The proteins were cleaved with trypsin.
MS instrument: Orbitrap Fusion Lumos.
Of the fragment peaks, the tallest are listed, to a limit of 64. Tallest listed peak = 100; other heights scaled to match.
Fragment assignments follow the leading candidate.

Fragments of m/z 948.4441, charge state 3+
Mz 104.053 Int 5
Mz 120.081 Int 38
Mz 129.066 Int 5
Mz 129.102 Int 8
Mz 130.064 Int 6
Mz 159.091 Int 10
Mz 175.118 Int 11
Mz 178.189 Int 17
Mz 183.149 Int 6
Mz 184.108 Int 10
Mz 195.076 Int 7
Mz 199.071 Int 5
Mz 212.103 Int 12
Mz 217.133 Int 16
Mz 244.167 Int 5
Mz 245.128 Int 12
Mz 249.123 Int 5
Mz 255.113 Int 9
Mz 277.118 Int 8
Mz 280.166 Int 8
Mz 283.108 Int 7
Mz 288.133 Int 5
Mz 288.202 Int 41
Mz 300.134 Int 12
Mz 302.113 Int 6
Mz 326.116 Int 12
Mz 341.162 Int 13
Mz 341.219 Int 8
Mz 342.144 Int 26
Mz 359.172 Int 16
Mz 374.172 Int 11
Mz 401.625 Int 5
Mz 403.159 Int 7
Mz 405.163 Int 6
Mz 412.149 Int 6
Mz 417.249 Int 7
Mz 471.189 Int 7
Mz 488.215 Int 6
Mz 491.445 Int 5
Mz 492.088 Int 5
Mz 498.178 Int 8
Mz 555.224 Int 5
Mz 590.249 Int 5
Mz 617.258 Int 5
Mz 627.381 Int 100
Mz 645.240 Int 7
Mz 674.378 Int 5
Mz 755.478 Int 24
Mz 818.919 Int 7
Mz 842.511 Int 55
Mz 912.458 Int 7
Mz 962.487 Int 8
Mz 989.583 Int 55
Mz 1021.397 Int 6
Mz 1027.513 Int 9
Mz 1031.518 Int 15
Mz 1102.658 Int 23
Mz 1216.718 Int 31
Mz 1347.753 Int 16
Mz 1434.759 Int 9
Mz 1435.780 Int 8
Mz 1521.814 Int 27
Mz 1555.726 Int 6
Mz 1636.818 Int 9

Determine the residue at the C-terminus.
Arginine, written R.

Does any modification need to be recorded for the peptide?
Modifications to report: none.

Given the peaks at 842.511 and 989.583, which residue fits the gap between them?
Gap of 147.072 observed, consistent with residue mass 147.068 for phenylalanine (F).

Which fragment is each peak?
{"104.053": "imm. M", "120.081": "imm. F", "159.091": "imm. W", "175.118": "y1", "184.108": "a2", "195.076": "b2-NH3", "212.103": "b2", "217.133": "internal-PF-CO", "245.128": "internal-PF", "249.123": "internal-FE-CO", "277.118": "internal-FE", "288.133": "internal-TW", "288.202": "y2", "302.113": "internal-WD", "341.162": "b3-H2O", "342.144": "b3-NH3", "359.172": "b3", "374.172": "internal-PFE", "403.159": "internal-TWD", "405.163": "internal-SSET", "417.249": "y3", "471.189": "b4-NH3", "488.215": "b4", "590.249": "internal-PFEES", "617.258": "b5", "627.381": "y5", "674.378": "y11^2", "755.478": "y6", "818.919": "y14^2", "842.511": "y7", "962.487": "y16^2", "989.583": "y8", "1021.397": "b9", "1102.658": "y9", "1216.718": "y10", "1347.753": "y11", "1434.759": "y12", "1521.814": "y13", "1636.818": "y14"}

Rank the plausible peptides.
NPFEESSETWDSSMNLFSKPIEIR
Conf.: 99%

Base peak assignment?
At m/z 627.381 the ion is y5, which denotes the last 5 residues (PIEIR), charge 1+.

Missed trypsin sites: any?
No missed sites.